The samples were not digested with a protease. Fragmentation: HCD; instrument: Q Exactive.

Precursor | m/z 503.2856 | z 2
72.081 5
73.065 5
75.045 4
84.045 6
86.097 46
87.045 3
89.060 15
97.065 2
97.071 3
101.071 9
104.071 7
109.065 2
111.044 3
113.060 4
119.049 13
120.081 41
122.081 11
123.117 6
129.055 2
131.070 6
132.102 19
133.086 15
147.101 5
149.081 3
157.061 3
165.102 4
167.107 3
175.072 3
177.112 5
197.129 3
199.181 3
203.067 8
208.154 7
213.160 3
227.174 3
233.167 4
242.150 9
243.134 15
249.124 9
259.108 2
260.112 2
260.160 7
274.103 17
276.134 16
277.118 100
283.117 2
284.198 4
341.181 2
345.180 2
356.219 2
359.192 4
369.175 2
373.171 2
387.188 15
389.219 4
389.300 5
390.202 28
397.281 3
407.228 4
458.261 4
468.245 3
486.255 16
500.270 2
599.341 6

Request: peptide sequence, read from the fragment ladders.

Neutral precursor mass: 1004.557 Da, from m/z 503.2856 at charge 2+.

y-ion ladder, read starting at the C-terminus, from H2O plus a proton (19.018):
y1 132.102: +113.084 = L/I
y2 260.160: +128.058 = Q
y3 407.228: +147.068 = F
MH+ exceeds the last y ion by 598.34, corresponding to a stretch that the mass alone does not identify

Start at 1.007 (a proton) and follow the b series from the N-terminus:
b2 203.067: +202.060 = tentatively A + M, or C + V, or D + S, order unknown
b3 274.103: +71.036 = A
b4 387.188: +113.085 = L/I
b5 486.255: +99.067 = V
b6 599.341: +113.086 = L/I
From the end of the b ladder to the whole peptide (MH+, less water): 388.21 = a stretch that the mass alone does not identify

What the steps support is [202.060 Da]ALVLFQL; they leave the rest open. L is written for L/I.

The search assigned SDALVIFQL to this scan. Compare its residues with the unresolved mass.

Gap 202.060 -> SD (202.059)
Calculated mass 1004.554 Da; observed 1004.557 Da.

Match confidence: confident, 99%
Assigned peaks: {"132.102": "y1", "260.160": "y2", "407.228": "y3", "203.067": "b2", "274.103": "b3", "387.188": "b4", "486.255": "b5", "599.341": "b6", "242.150": "y2-H2O", "243.134": "y2-NH3", "389.219": "y3-H2O", "390.202": "y3-NH3", "369.175": "b4-H2O", "468.245": "b5-H2O", "175.072": "a2", "359.192": "a4", "458.261": "a5", "213.160": "internal LV", "276.134": "internal FQ", "284.198": "internal ALV", "397.281": "internal ALVI", "72.081": "V immonium", "84.045": "Q-NH3 immonium", "86.097": "L/I immonium", "101.071": "Q immonium", "120.081": "F immonium"}